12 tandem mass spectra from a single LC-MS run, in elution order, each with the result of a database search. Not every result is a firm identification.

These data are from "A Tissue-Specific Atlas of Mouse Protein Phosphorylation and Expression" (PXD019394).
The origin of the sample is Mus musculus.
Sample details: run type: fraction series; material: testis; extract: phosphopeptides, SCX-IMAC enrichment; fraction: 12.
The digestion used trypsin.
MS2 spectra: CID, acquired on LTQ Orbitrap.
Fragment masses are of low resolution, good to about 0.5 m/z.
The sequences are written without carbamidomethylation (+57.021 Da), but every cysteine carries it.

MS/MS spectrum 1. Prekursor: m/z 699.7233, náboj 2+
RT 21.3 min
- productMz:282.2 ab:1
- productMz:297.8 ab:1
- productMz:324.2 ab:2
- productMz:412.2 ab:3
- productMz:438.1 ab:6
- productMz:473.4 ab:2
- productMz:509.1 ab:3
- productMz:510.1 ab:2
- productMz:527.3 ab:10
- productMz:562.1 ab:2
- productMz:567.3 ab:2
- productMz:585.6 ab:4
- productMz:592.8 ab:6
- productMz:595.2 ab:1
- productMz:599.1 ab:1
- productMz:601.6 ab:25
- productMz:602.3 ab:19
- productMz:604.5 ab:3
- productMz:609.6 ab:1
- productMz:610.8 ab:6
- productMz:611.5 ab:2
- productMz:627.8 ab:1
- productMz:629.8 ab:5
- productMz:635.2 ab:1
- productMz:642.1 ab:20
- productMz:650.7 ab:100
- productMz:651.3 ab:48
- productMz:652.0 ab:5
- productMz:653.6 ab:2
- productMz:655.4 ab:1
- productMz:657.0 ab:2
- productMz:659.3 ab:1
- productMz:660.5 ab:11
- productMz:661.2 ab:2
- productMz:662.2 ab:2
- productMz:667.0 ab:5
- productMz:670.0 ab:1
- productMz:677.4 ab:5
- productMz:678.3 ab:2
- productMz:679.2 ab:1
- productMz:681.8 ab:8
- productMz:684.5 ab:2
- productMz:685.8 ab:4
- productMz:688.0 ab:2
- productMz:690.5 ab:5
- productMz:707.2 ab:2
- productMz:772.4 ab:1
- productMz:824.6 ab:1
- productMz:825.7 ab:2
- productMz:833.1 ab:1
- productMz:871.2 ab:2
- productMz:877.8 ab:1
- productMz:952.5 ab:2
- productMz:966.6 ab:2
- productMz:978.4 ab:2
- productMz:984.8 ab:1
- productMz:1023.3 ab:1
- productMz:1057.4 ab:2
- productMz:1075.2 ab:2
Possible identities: no reliable match

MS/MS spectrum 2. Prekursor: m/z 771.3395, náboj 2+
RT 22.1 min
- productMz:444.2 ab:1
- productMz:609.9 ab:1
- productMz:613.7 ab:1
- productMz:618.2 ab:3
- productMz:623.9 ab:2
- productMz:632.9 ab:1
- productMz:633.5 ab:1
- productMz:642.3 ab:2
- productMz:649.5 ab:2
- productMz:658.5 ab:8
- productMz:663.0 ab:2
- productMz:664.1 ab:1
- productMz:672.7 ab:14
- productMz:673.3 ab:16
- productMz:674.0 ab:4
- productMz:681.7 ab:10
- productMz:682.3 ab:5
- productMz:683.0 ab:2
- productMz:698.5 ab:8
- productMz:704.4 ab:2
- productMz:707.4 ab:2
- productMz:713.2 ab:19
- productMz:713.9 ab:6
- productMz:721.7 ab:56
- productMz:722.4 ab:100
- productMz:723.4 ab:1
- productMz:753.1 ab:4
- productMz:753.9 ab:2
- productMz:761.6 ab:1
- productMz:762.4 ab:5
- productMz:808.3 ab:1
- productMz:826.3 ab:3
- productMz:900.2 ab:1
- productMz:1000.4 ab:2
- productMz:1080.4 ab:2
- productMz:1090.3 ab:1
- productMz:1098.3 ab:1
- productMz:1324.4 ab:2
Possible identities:
1. KRS(ph)PS(ph)PSPTPEAK | fairly confident
2. KRS(ph)PSPS(ph)PTPEAK | doubtful
Marked peaks, taking the likeliest candidate: 618.2 (b5-98), 649.5 (b12-98^2+), 658.5 (y12-98^2+), 663.0 (b11^2+), 722.4 (parent-98^2+), 762.4 (parent-18^2+), 826.3 (y8), 1000.4 (b9-98), 1324.4 (b11)

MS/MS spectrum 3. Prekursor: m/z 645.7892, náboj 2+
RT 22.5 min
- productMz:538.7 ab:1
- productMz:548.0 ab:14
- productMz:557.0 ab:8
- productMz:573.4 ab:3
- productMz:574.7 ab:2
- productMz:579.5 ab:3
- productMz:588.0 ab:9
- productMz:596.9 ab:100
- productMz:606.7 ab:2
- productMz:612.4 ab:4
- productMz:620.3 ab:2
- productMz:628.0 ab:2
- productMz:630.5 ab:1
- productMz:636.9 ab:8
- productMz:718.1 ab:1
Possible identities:
1. GRS(ph)RT(ph)PLTSR | tentative
Marked peaks: 573.4 (y5), 596.9 (parent-98^2+), 620.3 (b5-98), 636.9 (parent-18^2+)

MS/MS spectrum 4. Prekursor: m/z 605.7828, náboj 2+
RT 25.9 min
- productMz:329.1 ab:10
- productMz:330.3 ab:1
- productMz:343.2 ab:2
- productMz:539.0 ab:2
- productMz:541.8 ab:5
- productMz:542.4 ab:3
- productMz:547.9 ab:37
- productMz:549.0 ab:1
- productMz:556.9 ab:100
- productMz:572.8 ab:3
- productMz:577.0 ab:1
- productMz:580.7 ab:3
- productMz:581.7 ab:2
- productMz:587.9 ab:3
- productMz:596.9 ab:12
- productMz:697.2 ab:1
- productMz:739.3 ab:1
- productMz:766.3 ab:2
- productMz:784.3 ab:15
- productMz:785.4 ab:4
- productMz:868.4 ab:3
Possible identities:
1. RADALTSS(ph)PGR | tentative
2. RADALTS(ph)SPGR | doubtful
3. RADALT(ph)SSPGR | doubtful
Marked peaks, taking the likeliest candidate: 329.1 (y3), 556.9 (parent-98^2+), 596.9 (parent-18^2+), 784.3 (b8-98), 785.4 (b8-98 M+1), 868.4 (y8)

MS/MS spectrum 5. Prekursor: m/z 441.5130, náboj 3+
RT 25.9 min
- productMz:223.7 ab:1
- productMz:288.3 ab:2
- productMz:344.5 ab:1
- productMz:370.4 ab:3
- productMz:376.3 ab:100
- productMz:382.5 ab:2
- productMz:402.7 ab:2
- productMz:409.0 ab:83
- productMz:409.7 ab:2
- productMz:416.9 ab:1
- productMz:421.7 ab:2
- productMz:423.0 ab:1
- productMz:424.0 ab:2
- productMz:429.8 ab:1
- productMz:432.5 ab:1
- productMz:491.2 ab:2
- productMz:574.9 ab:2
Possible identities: unidentified

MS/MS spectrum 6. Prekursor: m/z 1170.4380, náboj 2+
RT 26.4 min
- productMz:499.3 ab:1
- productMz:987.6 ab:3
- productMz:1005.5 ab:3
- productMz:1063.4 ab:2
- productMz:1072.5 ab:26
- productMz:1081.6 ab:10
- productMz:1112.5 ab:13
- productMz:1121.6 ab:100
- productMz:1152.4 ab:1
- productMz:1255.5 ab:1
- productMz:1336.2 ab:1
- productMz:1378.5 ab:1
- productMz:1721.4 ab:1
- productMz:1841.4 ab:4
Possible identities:
1. RRADS(ph)ES(ph)EEDEQESEEVR | tentative
Marked peaks: 499.3 (b4), 987.6 (y8-18), 1005.5 (y8), 1063.4 (a8), 1121.6 (parent-98^2+), 1378.5 (y11), 1721.4 (b13), 1841.4 (y14)

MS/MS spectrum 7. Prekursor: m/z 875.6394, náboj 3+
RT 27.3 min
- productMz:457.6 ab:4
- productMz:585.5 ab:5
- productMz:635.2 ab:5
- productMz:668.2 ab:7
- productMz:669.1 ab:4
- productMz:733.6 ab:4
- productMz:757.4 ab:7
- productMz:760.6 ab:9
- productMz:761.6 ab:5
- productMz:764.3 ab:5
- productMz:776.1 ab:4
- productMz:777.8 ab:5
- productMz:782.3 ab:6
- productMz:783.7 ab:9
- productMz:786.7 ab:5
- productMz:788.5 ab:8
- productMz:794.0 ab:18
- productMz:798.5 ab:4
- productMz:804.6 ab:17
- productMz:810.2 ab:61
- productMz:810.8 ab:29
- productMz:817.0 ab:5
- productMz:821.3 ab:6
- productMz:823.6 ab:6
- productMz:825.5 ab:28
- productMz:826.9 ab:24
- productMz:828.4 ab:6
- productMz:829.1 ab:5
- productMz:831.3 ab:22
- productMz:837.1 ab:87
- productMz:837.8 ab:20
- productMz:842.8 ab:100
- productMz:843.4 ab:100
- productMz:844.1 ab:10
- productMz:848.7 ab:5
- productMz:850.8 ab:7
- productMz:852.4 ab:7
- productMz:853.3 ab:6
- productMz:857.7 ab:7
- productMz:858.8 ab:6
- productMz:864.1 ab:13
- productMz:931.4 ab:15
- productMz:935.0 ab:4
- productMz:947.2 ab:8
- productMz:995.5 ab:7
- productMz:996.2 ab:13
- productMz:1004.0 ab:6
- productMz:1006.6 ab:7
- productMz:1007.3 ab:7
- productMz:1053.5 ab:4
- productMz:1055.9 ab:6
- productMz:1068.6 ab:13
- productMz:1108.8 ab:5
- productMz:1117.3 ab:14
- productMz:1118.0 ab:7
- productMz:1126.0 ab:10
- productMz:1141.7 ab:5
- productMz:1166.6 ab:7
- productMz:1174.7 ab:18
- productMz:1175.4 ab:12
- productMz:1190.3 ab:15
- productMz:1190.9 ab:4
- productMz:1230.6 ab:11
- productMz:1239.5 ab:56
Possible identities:
1. ADRLEGDRS(ph)EGS(ph)GQENENEDEE | fairly confident
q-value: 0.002
Marked peaks: 635.2 (y5), 757.4 (b7), 764.3 (y6), 783.7 (b20^3+), 810.2 (b14^2+), 825.5 (b15-98^2+), 826.9 (b21^3+), 843.4 (parent-98^3+), 931.4 (b16^2+), 935.0 (y15^2+), 947.2 (b17-98^2+), 996.2 (b17^2+), 1004.0 (b18-98^2+), 1007.3 (y8), 1068.6 (b19-98^2+), 1117.3 (b19^2+ or y9-18), 1126.0 (b20-98^2+), 1175.4 (y10-17 or b20^2+), 1190.3 (b21-98^2+), 1230.6 (b21-18^2+), 1239.5 (b21^2+)

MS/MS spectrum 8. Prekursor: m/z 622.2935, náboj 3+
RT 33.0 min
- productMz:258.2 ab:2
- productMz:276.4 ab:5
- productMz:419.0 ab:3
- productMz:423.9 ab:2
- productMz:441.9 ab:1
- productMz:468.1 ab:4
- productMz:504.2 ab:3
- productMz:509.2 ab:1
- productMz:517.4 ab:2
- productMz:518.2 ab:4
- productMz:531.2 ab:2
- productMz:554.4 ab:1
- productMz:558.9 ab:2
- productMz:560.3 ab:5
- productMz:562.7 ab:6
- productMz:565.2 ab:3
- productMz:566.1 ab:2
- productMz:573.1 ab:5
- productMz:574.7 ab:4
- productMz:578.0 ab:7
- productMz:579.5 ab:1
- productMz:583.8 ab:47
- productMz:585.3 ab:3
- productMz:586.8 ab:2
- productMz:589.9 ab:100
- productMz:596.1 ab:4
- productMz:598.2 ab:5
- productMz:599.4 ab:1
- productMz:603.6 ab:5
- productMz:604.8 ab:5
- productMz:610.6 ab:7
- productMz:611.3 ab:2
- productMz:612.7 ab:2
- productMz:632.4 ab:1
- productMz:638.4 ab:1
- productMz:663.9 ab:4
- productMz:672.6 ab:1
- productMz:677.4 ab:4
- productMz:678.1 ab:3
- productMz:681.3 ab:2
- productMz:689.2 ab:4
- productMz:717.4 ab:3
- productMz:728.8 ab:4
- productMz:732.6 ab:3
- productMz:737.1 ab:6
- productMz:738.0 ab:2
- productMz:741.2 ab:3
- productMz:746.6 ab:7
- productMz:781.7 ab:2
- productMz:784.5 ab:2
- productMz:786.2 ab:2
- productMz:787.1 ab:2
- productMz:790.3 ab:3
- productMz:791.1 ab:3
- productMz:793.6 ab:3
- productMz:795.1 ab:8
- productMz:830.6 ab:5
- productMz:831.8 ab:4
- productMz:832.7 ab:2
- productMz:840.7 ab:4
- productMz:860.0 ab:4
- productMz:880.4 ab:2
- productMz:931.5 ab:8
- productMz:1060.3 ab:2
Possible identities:
1. DAVKS(ph)SHETLNVVEEK | tentative
2. DAVKSS(ph)HETLNVVEEK | tentative
Marked peaks, taking the likeliest candidate: 276.4 (y2), 419.0 (b8-98^2+), 468.1 (b8^2+), 589.9 (parent-98^3+), 603.6 (y5), 677.4 (y12-98^2+), 746.6 (b14-98^2+), 830.6 (y7), 860.0 (b15^2+)

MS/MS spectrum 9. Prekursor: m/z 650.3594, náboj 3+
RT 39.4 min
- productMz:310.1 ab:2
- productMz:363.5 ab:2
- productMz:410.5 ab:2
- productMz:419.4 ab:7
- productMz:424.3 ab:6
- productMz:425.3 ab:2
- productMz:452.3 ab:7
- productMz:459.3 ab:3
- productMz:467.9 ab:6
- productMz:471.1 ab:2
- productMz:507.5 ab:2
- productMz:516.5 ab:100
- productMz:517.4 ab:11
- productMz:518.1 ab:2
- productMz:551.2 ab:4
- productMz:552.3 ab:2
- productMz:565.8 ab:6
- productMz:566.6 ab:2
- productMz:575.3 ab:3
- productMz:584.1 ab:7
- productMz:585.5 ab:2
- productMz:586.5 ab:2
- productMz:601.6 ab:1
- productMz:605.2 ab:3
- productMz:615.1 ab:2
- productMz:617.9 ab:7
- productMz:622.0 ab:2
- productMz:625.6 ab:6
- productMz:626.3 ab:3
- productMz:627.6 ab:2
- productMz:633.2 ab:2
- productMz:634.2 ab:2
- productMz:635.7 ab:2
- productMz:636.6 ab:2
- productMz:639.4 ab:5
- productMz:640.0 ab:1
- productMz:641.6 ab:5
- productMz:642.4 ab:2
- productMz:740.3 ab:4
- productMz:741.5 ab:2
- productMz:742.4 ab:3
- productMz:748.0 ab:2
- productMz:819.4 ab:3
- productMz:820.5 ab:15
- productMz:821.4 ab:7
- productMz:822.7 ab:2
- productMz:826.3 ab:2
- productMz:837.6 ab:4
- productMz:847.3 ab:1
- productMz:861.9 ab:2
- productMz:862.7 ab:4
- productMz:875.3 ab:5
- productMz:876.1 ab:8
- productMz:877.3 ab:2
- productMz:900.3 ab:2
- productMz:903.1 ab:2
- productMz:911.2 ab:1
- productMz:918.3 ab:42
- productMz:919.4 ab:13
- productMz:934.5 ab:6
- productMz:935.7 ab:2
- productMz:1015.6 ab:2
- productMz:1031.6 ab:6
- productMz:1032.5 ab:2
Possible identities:
1. KT(ph)PELGIVPPPPTARPAK | confident
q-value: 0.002
Marked peaks: 310.1 (b2), 467.9 (y9^2+), 516.5 (y10^2+), 551.2 (b5-98), 565.8 (y11^2+), 837.6 (y8), 918.3 (b8), 919.4 (b8 M+1), 934.5 (y9), 1031.6 (y10), 1032.5 (y10 M+1)

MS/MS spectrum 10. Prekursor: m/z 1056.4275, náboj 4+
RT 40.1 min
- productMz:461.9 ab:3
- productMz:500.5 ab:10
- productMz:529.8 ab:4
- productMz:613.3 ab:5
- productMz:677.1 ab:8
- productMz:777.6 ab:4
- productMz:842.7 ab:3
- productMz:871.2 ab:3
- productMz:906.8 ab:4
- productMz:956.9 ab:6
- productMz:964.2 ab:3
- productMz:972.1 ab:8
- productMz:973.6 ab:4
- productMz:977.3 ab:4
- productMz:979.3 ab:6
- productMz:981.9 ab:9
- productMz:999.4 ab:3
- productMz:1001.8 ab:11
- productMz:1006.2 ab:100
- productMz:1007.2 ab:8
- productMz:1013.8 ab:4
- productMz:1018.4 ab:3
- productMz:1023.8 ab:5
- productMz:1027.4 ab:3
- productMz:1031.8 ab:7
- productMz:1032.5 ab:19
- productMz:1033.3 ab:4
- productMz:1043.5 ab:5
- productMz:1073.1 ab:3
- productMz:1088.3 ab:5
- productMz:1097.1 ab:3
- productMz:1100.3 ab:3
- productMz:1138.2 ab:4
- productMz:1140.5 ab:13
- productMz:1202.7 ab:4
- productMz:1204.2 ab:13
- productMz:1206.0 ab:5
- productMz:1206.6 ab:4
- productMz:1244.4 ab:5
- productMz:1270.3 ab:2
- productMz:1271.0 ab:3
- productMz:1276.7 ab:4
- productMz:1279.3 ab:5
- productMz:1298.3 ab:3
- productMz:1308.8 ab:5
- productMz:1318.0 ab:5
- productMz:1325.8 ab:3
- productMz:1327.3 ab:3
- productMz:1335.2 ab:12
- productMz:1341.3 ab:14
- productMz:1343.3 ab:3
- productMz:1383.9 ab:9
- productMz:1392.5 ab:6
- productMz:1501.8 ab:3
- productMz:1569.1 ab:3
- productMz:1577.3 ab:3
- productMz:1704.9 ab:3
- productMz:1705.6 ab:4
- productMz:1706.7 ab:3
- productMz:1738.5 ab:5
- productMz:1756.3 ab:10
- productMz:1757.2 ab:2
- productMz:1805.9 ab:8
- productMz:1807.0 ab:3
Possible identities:
1. MAPPPKEVEEDSEDEEMSEDEDDS(ph)S(ph)GEEEVVIPQKK | leaning
2. MAPPPKEVEEDSEDEEMS(ph)EDEDDSS(ph)GEEEVVIPQKK | doubtful
3. MAPPPKEVEEDSEDEEMS(ph)EDEDDS(ph)SGEEEVVIPQKK | doubtful
Marked peaks, taking the likeliest candidate: 500.5 (y4), 613.3 (y5), 972.1 (y24^3+), 979.3 (b9), 1097.1 (y18^2+), 1138.2 (b20^2+), 1140.5 (y19^2+), 1202.7 (b21^2+), 1206.0 (y20^2+), 1335.2 (y22^2+), 1341.3 (y34^3+), 1383.9 (y23-18^2+ or y23-17^2+), 1756.3 (b30^2+), 1805.9 (b31^2+)

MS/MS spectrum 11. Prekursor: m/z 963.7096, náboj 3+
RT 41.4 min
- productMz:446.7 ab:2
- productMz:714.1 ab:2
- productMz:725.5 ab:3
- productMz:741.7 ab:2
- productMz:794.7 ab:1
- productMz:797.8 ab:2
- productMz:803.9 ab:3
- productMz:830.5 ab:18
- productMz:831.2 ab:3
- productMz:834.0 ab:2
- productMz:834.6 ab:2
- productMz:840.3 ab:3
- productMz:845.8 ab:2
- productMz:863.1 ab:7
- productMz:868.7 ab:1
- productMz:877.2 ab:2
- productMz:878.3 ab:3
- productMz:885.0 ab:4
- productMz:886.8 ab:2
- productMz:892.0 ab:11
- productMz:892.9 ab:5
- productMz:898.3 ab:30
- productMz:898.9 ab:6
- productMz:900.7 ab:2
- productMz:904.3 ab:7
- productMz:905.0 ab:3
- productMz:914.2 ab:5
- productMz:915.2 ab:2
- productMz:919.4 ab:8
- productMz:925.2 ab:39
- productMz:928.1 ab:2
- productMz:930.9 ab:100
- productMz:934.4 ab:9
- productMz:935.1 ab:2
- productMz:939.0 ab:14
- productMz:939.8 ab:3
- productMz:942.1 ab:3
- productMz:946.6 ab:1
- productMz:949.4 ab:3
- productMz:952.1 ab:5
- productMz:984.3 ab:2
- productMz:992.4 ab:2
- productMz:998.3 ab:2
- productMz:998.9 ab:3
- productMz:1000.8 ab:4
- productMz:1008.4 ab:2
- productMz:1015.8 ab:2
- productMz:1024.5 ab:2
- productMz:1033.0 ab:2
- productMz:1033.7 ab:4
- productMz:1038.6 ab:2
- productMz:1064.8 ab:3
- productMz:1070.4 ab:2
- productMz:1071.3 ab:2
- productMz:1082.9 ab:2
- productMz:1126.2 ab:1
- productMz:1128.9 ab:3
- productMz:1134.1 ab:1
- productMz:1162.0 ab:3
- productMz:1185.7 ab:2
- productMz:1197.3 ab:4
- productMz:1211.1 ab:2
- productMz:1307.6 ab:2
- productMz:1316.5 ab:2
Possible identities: not identified

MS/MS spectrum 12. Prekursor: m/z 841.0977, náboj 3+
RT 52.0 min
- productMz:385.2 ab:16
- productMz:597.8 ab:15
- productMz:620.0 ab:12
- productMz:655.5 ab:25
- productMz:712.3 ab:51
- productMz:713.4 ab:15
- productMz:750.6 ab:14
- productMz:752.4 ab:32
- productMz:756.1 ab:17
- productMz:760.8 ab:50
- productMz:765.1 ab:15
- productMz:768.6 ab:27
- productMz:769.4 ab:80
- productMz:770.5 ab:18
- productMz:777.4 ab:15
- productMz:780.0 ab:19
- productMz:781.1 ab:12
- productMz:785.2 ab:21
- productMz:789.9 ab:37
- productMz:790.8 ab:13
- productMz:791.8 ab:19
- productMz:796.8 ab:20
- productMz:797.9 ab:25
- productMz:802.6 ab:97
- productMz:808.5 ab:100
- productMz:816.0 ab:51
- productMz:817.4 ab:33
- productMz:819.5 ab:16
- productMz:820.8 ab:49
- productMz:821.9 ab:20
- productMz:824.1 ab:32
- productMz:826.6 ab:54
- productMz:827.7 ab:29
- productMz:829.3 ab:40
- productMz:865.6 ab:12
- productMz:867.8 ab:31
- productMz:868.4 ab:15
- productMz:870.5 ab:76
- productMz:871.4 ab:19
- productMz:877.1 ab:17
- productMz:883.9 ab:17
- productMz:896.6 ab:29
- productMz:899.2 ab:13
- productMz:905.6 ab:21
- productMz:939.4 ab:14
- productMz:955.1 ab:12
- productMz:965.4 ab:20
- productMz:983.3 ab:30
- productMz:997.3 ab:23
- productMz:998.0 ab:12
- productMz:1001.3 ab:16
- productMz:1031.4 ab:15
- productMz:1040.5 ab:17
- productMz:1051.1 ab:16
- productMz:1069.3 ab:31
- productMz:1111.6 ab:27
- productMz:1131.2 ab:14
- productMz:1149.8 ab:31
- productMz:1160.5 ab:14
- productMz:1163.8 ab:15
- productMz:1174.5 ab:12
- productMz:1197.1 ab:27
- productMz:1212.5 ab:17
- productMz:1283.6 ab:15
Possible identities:
1. KGDSS(ph)AEELKLATQLTGPVMPIR | tentative
2. KGDS(ph)SAEELKLATQLTGPVMPIR | tentative
Marked peaks, taking the likeliest candidate: 385.2 (y3), 620.0 (b11^2+), 655.5 (b12^2+), 712.3 (y6), 713.4 (y6 M+1), 769.4 (y7), 770.5 (y7 M+1), 808.5 (parent-98^3+), 817.4 (b15-18^2+), 819.5 (y15^2+), 826.6 (b15^2+), 870.5 (y8), 871.4 (y8 M+1), 877.1 (b16^2+), 883.9 (y16^2+), 896.6 (b17-18^2+), 905.6 (b17^2+), 983.3 (y9), 997.3 (b9), 1069.3 (b20^2+), 1111.6 (y10), 1174.5 (b22^2+), 1197.1 (y22^2+), 1212.5 (y11), 1283.6 (y12)